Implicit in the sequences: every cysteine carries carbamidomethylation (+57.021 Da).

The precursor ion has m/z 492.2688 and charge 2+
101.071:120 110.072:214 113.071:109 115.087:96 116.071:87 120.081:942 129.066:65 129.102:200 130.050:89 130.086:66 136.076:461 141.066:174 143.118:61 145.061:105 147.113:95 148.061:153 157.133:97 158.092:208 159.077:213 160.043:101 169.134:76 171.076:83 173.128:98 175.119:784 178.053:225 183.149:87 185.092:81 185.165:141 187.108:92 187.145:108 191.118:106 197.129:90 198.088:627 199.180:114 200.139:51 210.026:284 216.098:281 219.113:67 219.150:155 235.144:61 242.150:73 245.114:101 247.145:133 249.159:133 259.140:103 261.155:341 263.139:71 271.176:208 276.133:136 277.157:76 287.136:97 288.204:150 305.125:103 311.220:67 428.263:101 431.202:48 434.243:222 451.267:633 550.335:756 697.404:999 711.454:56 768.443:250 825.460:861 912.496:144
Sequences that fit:
- ASGAFVYLR [0.99]
Mods: none; Precursor mass error: -0.6 ppm; Share of listed intensity explained: 71%; Bonds covered: 8 of 8; From protein: Tyrosine-protein phosphatase non-receptor type 6 (Ptpn6, P29351); Location: 202-210; Species: Mus musculus; Precursor neutral mass: 982.523 Da; Termini: one end was not made by the enzyme
Annotation: int. GA-28 (101.071), imm F (120.081), int. GA (129.066), imm Y (136.076), b2-18 (141.066), int. SG (145.061), y1-17 (158.092), b2 (159.077), y1 (175.119), int. AF-28 (191.118), b3-18 (198.088), b3 (216.098), int. AF (219.113), int. FV-28 (219.150), int. VY-28 (235.144), int. FV (247.145), int. YL-28 (249.159), a4 (259.140), int. VY (263.139), y2-17 (271.176), int. GAF (276.133), int. YL (277.157), b4 (287.136), y2 (288.204), y3-17 (434.243), y3 (451.267), y4 (550.335), y5 (697.404), y6 (768.443), y7 (825.460), y8 (912.496)

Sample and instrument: Source organism: Mus musculus. The digest was prepared with trypsin. Acquisition was done on Q Exactive HF.